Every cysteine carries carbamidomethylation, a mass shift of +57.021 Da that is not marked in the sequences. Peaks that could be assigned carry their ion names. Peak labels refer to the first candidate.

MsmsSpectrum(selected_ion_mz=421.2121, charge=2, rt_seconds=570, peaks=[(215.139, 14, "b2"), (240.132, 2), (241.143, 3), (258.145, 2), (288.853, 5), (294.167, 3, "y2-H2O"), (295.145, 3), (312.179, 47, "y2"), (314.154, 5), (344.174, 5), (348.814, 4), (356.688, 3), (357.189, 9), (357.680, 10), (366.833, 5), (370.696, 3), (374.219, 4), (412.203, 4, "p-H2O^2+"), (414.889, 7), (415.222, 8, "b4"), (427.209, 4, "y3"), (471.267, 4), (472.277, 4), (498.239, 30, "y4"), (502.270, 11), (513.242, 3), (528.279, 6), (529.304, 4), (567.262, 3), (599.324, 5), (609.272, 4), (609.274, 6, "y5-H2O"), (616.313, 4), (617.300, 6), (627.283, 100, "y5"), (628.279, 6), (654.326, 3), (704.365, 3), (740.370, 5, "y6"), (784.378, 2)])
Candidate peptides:
1. TLEADHR | 99%
Formula: C34H56N12O13; Precursor error: +0.8 ppm; Bond coverage: 5 of 6; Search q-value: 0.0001; Protein: Dolichyl-diphosphooligosaccharide--protein glycosyltransferase subunit 1 (LOC110527949, A0A060W2P7); Protein positions: 513-519; Protein's organism: Oncorhynchus mykiss; Measured neutral mass: 840.410 Da; Residues whose order the peaks leave open: H6-R7

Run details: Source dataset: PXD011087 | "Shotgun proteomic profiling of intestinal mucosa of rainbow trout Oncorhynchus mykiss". This one is from Oncorhynchus mykiss. Conditions of this sample: material: posterior intestinal mucosa; treatment: mock exposure (sterile tryptic soya broth); time: 3 days post exposure; extract: FASP tryptic digest. Enzymatic digestion was performed using trypsin. Spectra were acquired on TripleTOF 5600.